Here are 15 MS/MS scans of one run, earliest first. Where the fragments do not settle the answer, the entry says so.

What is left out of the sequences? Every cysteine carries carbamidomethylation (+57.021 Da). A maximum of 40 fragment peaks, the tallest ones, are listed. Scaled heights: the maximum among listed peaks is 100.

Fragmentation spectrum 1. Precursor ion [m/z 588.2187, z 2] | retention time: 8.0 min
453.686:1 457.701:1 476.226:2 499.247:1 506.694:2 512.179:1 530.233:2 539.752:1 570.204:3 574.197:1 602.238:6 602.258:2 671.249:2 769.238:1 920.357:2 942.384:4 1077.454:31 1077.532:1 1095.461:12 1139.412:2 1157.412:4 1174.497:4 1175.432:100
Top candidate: YSRS(ph)PY(ph)SR - 75% / YSRS(ph)PYS(ph)R - 10%
Same sequence; the site is what is uncertain.
Peak annotations, taking the likeliest candidate:
prec: 1175.432
y4: 602.238
b4-H3PO4: 476.226
y7²⁺: 506.694
b5: 671.249
b4: 574.197
y5: 769.238
y7-H3PO4²⁺: 457.701

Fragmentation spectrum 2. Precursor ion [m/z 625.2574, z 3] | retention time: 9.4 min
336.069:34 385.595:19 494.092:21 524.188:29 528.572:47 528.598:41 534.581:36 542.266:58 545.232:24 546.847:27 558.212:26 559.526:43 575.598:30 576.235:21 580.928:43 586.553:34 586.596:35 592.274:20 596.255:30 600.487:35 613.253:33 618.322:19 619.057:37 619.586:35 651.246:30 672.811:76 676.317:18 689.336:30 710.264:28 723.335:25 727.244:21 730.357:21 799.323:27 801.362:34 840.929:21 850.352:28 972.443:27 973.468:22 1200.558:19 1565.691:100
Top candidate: SSS(ph)STGSEVGGQSTGSNHK - 50% / SSSS(ph)TGSEVGGQSTGSNHK - 35%
Same sequence; the site is what is uncertain.
Peak annotations, taking the likeliest candidate:
y14²⁺: 672.811
y5: 542.266
prec-NH3³⁺: 619.586
y17-H3PO4²⁺: 801.362
y17²⁺: 850.352
y10: 972.443
y15²⁺: 723.335
b7-H3PO4: 576.235
y7: 730.357
y12-NH3²⁺: 592.274
y12: 1200.558

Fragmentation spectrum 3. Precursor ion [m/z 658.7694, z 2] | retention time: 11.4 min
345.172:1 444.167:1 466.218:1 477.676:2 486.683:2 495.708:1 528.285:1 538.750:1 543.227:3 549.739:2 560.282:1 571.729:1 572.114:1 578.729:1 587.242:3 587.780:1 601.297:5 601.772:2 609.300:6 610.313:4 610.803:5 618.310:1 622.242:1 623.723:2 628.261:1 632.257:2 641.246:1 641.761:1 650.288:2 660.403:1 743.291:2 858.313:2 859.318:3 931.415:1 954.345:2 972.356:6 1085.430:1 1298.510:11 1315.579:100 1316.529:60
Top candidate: GSSLNDTY(ph)HSR - 60% / GSSLNDTYHS(ph)R - 15% / GSSLNDT(ph)YHSR - 15%
Same sequence; the site is what is uncertain.
Peak annotations, taking the likeliest candidate:
prec: 1316.529
y7: 972.356
y8²⁺: 543.227
y7²⁺: 486.683
y5: 743.291
y7-H2O: 954.345
y6: 858.313
y7-H2O²⁺: 477.676
y8: 1085.430
b4: 345.172

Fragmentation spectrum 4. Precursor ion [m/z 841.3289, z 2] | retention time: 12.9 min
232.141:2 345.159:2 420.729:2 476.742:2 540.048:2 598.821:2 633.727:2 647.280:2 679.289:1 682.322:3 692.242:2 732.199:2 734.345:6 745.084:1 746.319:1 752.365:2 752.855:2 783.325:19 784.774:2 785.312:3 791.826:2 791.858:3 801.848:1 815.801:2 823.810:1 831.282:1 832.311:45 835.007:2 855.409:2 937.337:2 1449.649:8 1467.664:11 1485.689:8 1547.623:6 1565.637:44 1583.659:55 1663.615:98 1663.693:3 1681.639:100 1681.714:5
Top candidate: QEMQEVQS(ph)SRS(ph)GR - 20% / QEMQEVQS(ph)S(ph)RSGR - 20% / QEMQEVQSS(ph)RS(ph)GR - 20%
Same sequence; the site is what is uncertain.
Peak annotations, taking the likeliest candidate:
prec: 1681.639
prec-H2O²⁺: 832.311
y7: 937.337
y2: 232.141

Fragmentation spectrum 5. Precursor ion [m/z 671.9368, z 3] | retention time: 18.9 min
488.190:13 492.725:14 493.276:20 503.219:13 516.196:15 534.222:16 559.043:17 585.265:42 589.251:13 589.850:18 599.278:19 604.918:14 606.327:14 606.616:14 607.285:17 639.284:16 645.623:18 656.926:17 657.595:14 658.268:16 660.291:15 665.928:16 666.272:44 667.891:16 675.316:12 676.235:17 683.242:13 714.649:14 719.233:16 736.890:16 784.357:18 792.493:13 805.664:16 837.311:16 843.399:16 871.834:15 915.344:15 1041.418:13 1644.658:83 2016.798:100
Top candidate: TERDT(ph)PGHGSGWAET(ph)PR - 50% / TERDT(ph)PGHGS(ph)GWAETPR - 20% / T(ph)ERDTPGHGSGWAET(ph)PR - 10%
Same sequence; the site is what is uncertain.
Peak annotations, taking the likeliest candidate:
b15-H3PO4: 1644.658
y12²⁺: 666.272
b5-H3PO4: 585.265
prec-H3PO4³⁺: 639.284
b7: 837.311
prec-H2O³⁺: 665.928
b9²⁺: 516.196
b5: 683.242
y10²⁺: 589.251

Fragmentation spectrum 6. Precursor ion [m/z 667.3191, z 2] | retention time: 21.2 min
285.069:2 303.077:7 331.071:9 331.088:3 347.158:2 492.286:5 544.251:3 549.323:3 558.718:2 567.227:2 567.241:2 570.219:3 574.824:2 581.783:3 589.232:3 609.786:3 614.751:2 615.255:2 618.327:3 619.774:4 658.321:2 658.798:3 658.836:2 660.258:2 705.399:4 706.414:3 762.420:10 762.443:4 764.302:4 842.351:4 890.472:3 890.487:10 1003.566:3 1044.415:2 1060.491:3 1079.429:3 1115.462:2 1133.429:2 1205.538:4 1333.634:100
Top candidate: SY(ph)IQGGRPFTK - 90% / S(ph)YIQGGRPFTK - 10%
Same sequence; the site is what is uncertain.
Chemical formula: C57H89N16O19P | Monoisotopic mass: 1332.6228 Da | Share of listed intensity explained: 68% | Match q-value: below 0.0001 | Order not shown by the fragments: S1-Y2, G6-R7, P8-K11
Peak annotations, taking the likeliest candidate:
prec: 1333.634
y7: 762.420
y8: 890.487
b2: 331.071
a2: 303.077
y4: 492.286
y6: 705.399
b7: 842.351
y9: 1003.566
prec-H3PO4²⁺: 618.327
prec-NH3²⁺: 658.798
prec-H2O²⁺: 658.321

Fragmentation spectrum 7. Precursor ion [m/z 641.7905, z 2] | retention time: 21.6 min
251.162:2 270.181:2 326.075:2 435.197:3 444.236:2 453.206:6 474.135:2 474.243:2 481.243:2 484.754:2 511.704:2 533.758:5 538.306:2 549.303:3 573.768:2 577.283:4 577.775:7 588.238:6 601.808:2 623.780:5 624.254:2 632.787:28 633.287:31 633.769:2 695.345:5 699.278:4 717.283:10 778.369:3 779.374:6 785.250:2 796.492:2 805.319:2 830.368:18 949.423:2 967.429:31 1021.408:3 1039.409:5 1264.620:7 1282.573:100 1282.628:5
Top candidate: ESVHLETY(ph)PK - 99%
Chemical formula: C54H84N13O21P | Monoisotopic mass: 1281.5642 Da | Share of listed intensity explained: 79% | Order not shown by the fragments: E1-S2, T7-Y8, P9-K10
Peak annotations:
prec: 1282.573
prec-NH3²⁺: 633.287
y7: 967.429
prec-H2O²⁺: 632.787
y6: 830.368
y5: 717.283
b4: 453.206
y4: 588.238
b8: 1039.409
y8²⁺: 533.758
b6: 695.345
y5-H2O: 699.278
b8-H2O: 1021.408
b4-H2O: 435.197
b7-H2O: 778.369
y7-H2O: 949.423

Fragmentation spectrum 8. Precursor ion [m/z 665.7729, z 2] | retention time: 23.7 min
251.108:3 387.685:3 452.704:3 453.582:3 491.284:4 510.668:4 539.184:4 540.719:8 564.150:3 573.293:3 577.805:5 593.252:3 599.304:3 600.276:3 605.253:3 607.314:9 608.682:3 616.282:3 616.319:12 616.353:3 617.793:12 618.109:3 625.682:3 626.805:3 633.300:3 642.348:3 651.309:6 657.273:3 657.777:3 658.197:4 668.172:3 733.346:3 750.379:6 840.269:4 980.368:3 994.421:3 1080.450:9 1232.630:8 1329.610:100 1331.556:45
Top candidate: SYSY(ph)VCGISSK - 75% / SYS(ph)YVCGISSK - 15%
Same sequence; the site is what is uncertain.
Peak annotations, taking the likeliest candidate:
y9: 1080.450
y9²⁺: 540.719
y6: 651.309
y7: 750.379
b6: 840.269
y5: 491.284
prec-NH3²⁺+i: 657.777
prec-NH3²⁺: 657.273
b2: 251.108
y6-H2O: 633.300
y7-NH3: 733.346

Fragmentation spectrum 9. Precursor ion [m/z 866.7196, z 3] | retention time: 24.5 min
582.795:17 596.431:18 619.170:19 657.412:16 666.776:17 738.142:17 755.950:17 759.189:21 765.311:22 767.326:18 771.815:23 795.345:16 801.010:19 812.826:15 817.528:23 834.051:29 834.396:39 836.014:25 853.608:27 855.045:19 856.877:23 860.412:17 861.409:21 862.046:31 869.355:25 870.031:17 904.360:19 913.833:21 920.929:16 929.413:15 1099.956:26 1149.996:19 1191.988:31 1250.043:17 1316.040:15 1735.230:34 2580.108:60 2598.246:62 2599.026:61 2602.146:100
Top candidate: VVTTNY(ph)KPVANHQY(ph)NIEYER - 45% / VVTTNY(ph)KPVANHQYNIEY(ph)ER - 10%
Same sequence; the site is what is uncertain.
Peak annotations, taking the likeliest candidate:
y18-NH3²⁺: 1191.988
prec-H3PO4³⁺: 834.051
y13²⁺: 856.877
y17²⁺: 1149.996
y19²⁺: 1250.043
y14²⁺: 920.929

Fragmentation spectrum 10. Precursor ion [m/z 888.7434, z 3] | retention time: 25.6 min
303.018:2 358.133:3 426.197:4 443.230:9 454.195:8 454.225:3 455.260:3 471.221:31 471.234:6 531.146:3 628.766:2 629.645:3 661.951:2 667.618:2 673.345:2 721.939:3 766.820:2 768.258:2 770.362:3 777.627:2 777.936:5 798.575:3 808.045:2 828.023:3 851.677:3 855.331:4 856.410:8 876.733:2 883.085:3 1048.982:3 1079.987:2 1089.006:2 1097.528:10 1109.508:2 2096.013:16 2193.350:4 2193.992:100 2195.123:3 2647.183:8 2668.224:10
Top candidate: AGDNIPEEQPVASTPTTVS(ph)DGENKK - 20% / AGDNIPEEQPVAST(ph)PTTVSDGENKK - 15% / AGDNIPEEQPVASTPTT(ph)VSDGENKK - 10% / AGDNIPEEQPVAS(ph)TPTTVSDGENKK - 5%
Same sequence; the site is what is uncertain.
Peak annotations, taking the likeliest candidate:
y20: 2193.992
b5: 471.221
y20-H3PO4: 2096.013
b5-NH3: 454.195
y19²⁺: 1048.982
b4: 358.133
y20-NH3²⁺: 1089.006
y13-H3PO4²⁺: 673.345

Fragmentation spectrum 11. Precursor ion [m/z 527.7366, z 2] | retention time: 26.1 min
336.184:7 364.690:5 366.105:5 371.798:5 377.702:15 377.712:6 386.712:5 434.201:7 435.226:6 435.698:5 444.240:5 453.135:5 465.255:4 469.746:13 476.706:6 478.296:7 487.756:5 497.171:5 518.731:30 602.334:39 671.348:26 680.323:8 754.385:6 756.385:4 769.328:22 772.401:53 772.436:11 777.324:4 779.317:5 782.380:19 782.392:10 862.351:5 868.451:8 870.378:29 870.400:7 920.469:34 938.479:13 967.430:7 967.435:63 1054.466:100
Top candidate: SPTS(ph)PLNMK - 99%
Chemical formula: C41H72N11O17PS | Monoisotopic mass: 1053.4566 Da | Share of listed intensity explained: 55% | Order not shown by the fragments: P5-N7, M8-K9
Peak annotations:
prec: 1054.466
y7-H3PO4: 772.401
y5: 602.334
prec-H2O²⁺: 518.731
y7: 870.378
y6-H3PO4: 671.348
y6: 769.328
y8: 967.430
y6-H3PO4²⁺: 336.184
y8-H3PO4²⁺: 435.226
y7-H3PO4²⁺: 386.712
b4: 453.135
y7²⁺: 435.698
int(PTS(ph)): 366.105
b7: 777.324

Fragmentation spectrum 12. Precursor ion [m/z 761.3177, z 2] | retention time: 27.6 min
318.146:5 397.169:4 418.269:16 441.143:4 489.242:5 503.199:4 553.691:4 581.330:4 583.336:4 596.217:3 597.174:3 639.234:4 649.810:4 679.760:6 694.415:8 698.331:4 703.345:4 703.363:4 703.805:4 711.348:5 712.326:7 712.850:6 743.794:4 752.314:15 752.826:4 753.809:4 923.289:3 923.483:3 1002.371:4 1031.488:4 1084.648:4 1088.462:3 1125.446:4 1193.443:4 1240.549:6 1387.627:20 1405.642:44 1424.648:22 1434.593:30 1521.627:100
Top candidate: S(ph)PSSCNDLYATVK - 35% / SPSS(ph)CNDLYATVK - 30% / SPS(ph)SCNDLYATVK - 20%
Same sequence; the site is what is uncertain.
Peak annotations, taking the likeliest candidate:
prec: 1521.627
y4: 418.269
prec-H2O²⁺: 752.314
y6: 694.415
prec-H3PO4²⁺: 712.326
y11-NH3: 1240.549
y5: 581.330
y8: 923.483
b8-H2O: 923.289

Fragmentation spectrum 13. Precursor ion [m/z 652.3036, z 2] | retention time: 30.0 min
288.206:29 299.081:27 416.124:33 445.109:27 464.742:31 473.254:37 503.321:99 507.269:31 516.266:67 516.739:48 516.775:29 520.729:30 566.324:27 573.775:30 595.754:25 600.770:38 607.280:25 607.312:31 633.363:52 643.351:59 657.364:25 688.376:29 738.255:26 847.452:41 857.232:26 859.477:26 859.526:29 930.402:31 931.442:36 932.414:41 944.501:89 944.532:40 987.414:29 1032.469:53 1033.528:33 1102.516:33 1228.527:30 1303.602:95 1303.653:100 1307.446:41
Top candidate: SNY(ph)NLEGISVK - 85%
Chemical formula: C53H87N14O22P | Monoisotopic mass: 1302.5857 Da | Share of listed intensity explained: 11% | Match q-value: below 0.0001 | Order not shown by the fragments: S1-N2, N4-E6, G7-K11
Peak annotations:
y5: 503.321
y9: 1102.516
b3: 445.109
y8: 859.477

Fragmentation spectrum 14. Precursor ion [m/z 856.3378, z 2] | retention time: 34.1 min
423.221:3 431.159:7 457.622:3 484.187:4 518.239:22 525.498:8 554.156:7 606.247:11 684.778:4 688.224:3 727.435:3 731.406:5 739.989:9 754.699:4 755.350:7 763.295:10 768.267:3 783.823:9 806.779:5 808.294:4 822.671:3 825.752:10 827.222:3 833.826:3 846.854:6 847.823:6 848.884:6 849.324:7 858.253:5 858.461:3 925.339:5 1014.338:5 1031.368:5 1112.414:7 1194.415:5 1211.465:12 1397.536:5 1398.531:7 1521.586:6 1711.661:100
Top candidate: WQGETWY(ph)YGPCGK - 85% / WQGET(ph)WYYGPCGK - 5%
Same sequence; the site is what is uncertain.
Chemical formula: C76H99N18O24PS | Monoisotopic mass: 1710.6538 Da | Share of listed intensity explained: 53% | Order not shown by the fragments: G3-E4, T5-Y7, G9-K13
Peak annotations, taking the likeliest candidate:
prec: 1711.661
y5: 518.239
y9: 1211.465
y12²⁺: 763.295
y11+i: 1398.531
prec-NH3²⁺: 847.823
b8: 1194.415
b7: 1031.368
y11: 1397.536
b7-NH3: 1014.338
b4-NH3: 484.187

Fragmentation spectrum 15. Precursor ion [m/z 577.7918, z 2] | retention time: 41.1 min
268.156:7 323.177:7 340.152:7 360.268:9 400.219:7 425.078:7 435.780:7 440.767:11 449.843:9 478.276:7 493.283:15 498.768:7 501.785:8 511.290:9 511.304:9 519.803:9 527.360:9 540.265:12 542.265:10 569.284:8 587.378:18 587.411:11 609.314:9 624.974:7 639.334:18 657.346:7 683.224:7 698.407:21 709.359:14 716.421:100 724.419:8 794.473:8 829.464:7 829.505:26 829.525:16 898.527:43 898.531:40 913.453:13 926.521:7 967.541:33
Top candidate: ASS(ph)LEDLVLK - 75% / AS(ph)SLEDLVLK - 25%
Same sequence; the site is what is uncertain.
Peak annotations, taking the likeliest candidate:
y6: 716.421
y8-H3PO4: 898.527
y7: 829.505
y6-H2O: 698.407
y5: 587.378
y9-H3PO4²⁺: 493.283
b6: 683.224

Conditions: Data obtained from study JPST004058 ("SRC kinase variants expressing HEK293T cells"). Species of origin: Homo sapiens. Sample details: strain: HEK293T; material: cell lysate; extract: TiO2 phosphopeptide enrichment. Digestion of the proteins employed trypsin.